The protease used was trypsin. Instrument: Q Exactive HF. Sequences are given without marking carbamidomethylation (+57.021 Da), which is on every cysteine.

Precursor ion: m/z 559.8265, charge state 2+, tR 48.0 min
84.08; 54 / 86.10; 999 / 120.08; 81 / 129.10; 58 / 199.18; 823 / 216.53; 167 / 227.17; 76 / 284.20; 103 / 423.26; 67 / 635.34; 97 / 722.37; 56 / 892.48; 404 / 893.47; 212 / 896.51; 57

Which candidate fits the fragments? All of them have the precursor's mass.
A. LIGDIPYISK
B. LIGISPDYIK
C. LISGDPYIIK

Best fit: B

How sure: high, 99%
Peak labels: 423.26 [y3], 635.34 [y5], 722.37 [y6], 892.48 [y8], 227.17 [b2], 284.20 [b3], 129.10 [y1-H2O], 199.18 [a2], 84.08 [immonium K-NH3], 86.10 [immonium L/I]